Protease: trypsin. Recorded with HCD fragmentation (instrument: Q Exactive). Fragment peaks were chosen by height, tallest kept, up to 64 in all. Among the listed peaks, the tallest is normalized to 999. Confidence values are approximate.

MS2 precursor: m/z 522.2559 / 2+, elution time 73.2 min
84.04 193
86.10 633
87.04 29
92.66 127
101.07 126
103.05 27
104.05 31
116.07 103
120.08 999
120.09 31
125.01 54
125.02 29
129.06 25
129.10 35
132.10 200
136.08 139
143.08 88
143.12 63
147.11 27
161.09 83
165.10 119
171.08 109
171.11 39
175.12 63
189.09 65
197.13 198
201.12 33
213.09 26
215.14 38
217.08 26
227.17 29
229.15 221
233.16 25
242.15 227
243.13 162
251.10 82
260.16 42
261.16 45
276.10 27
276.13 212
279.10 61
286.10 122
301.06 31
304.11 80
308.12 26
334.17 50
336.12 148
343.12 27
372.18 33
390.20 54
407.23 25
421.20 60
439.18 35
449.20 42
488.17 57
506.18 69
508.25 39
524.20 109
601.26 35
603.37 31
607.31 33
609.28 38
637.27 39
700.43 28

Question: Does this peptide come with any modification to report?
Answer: No, none.

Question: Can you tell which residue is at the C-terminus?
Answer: L/I (leucine or isoleucine).

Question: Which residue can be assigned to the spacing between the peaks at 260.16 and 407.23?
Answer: Delta = 147.07; match: phenylalanine (F) (residue mass 147.07).

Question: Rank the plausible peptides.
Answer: STDYGIFQI
Confidence: confident, 99%
Also possible: none

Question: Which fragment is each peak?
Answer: 120.08 is imm. F, 86.10 is imm. L/I, 242.15 is y2-H2O, 276.13 is int. FQ, 132.10 is y1, 84.04 is imm. Q-NH3, 243.13 is y2-NH3, 336.12 is int. DYG, 136.08 is imm. Y, 101.07 is imm. Q, 286.10 is b3-H2O, 524.20 is b5, 171.08 is b2-H2O, 161.09 is a2, 251.10 is int. DY-CO, 304.11 is b3, 506.18 is b5-H2O, 189.09 is b2, 143.12 is int. GI-CO, 279.10 is int. DY, 390.20 is y3-NH3, 334.17 is int. YGI, 261.16 is int. IF, 260.16 is y2, 449.20 is int. DYGI, 171.11 is int. GI, 637.27 is b6, 609.28 is a6, 217.08 is int. TD, 407.23 is y3, 233.16 is int. IF-CO

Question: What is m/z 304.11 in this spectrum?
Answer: The ion observed at m/z 304.11 is b3. It represents the first 3 residues (STD), charge 1+.

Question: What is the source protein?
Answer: Lysozyme C (LYZ, P61626), residues 69 to 77.

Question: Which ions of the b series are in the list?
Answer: b2, b3, b5 and b6.